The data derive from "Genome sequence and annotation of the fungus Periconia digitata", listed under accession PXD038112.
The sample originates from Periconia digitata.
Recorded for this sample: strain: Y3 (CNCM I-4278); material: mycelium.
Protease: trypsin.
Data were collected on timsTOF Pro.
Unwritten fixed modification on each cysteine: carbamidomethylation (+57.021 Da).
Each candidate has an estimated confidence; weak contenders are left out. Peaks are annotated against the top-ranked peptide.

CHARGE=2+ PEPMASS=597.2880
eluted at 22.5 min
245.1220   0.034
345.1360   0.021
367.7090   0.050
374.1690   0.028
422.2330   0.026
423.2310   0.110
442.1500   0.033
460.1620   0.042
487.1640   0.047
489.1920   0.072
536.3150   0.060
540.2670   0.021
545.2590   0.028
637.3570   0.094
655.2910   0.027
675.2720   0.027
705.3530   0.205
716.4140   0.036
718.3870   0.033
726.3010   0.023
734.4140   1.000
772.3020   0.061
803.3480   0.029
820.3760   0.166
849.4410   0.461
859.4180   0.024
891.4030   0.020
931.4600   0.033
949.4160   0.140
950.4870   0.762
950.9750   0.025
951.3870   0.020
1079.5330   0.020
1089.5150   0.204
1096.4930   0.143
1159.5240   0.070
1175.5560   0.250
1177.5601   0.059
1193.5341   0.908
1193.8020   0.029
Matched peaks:
y3 423.2310
y4 536.3150
y5 637.3570
y6 734.4140
y6++ 367.7090
y7 849.4410
y8 950.4870
y9 1079.5330
y9++ 540.2670
b3 345.1360
b4 460.1620
y6-H2O 716.4140
b4-H2O 442.1500
Peptide: NETDPTLTFR
Confidence: 99%
Chemical formula: C51H80N14O19; Calculated monoisotopic mass: 1192.5724 Da; Mass error: -9.2 ppm; Explained intensity: 50%; Bond coverage: 7 of 9; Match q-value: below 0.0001; Measured neutral mass: 1192.561 Da; Order not fixed by the main ion series: T8-R10